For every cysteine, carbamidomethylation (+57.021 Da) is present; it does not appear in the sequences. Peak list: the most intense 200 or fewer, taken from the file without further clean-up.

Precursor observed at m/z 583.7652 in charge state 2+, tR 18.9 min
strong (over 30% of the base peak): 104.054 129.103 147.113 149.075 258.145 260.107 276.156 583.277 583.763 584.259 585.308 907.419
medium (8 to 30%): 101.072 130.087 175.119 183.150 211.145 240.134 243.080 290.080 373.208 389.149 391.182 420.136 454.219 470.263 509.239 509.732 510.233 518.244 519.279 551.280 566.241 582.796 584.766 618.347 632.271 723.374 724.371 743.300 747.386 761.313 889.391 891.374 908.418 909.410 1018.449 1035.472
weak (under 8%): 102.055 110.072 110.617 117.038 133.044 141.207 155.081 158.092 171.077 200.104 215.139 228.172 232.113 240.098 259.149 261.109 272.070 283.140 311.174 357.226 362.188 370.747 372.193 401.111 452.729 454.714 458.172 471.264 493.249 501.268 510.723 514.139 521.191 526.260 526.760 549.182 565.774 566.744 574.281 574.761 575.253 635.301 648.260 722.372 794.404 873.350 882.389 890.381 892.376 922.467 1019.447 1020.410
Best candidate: MQCEVKDEK, 0.99
Modifications: only the fixed ones
Precursor mass error: +4.4 ppm
Bonds covered: 8 of 8
Protein match: Protein LLP homolog (LLPH, Q9BRT6)
Residues: 62-70
Protein's organism: Homo sapiens
Precursor neutral mass: 1165.516 Da
Order taken from the database: none
Assigned peaks: 101.072 imm Q, 102.055 imm E, 104.054 imm M, 129.103 y1-H2O, 130.087 y1-NH3, 133.044 imm C(cam), 147.113 y1, 228.172 internal VK, 232.113 a2, 243.080 b2-NH3, 258.145 y2-H2O, 259.149 y2-H2O iso1, 260.107 b2, 261.109 b2 iso1, 272.070 internal CE-H2O, 276.156 y2, 290.080 internal CE, 389.149 internal CEV, 391.182 y3, 420.136 b3, 454.219 y7²⁺, 501.268 y4-H2O, 509.239 y8-H2O²⁺, 509.732 y8-NH3²⁺, 510.233 y8-NH3²⁺ iso1, 518.244 y8²⁺, 519.279 y4, 549.182 b4, 574.761 parent-H2O²⁺, 575.253 parent-NH3²⁺, 583.763 parent²⁺, 584.259 parent²⁺ iso1, 584.766 parent²⁺ iso2, 618.347 y5, 747.386 y6, 873.350 b7-H2O, 891.374 b7, 892.376 b7 iso1, 907.419 y7, 908.418 y7 iso1, 1018.449 y8-NH3, 1019.447 y8-NH3 iso1, 1020.410 b8, 1035.472 y8

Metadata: Sample origin: Homo sapiens. Sample details: material: cell line; strain: IGROV1. Enzymatic digestion was performed using trypsin. Which fragmentation method? HCD.